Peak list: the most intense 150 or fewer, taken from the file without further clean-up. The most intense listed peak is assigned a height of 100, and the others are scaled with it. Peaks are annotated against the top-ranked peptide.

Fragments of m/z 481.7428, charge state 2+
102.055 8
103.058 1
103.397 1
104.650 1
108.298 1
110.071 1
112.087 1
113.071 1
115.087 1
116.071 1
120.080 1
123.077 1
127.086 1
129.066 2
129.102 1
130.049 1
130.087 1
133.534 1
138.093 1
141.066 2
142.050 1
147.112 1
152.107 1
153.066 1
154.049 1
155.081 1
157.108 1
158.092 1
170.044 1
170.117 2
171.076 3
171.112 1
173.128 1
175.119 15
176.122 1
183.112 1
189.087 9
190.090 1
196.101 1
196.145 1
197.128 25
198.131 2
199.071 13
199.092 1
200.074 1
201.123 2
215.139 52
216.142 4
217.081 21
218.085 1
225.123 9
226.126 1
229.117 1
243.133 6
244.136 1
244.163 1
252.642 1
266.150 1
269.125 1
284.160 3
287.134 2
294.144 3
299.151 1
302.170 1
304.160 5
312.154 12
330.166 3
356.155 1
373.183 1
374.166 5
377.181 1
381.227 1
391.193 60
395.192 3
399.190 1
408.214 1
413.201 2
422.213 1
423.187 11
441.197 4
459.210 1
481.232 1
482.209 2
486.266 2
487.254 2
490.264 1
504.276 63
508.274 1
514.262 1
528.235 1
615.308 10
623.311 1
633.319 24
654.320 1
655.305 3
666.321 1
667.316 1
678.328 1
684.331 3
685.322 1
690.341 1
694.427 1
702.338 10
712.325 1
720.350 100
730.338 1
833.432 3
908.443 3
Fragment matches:
- y1, 175.12
- y2, 304.16
- y3, 391.19
- y4, 504.28
- y4^2, 252.64
- y5, 633.32
- y6, 720.35
- y7, 833.43
- b2, 243.13
- b3, 330.17
- b4, 459.21
- y1-H2O, 157.11
- y1-NH3, 158.09
- y2-NH3, 287.13
- y3-H2O, 373.18
- y3-NH3, 374.17
- y4-H2O, 486.27
- y4-NH3, 487.25
- y5-H2O, 615.31
- y6-H2O, 702.34
- y7-H2O^2, 408.21
- b2-H2O, 225.12
- b3-H2O, 312.15
- b4-H2O, 441.20
- a1, 102.06
- a2, 215.14
- a3, 302.17
- int LS-CO, 173.13
- int LS-H2O, 183.11
- int SE-CO, 189.09
- int SE-H2O, 199.07
- int LS, 201.12
- int SE, 217.08
- immonium R-NH3, 112.09
- a1 M+1, 103.06
- y1 M+1, 176.12
- int SE-CO M+1, 190.09
- int SE-H2O M+1, 200.07
- a2 M+1, 216.14
- int SE M+1, 218.09
- b2-H2O M+1, 226.13
- b2 M+1, 244.14
Leading candidate: ELSEISER
Assignment confidence: 99%
Next best: -
Theoretical neutral mass: 961.4716 Da; Precursor error: -0.6 ppm; Backbone bonds with an ion: 7 of 7; Residues the ladder does not order: none

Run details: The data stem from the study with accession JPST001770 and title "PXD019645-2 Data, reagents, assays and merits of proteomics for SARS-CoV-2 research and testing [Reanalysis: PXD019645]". The enzyme used for digestion was trypsin. The mass spectrometer was Orbitrap Fusion Lumos.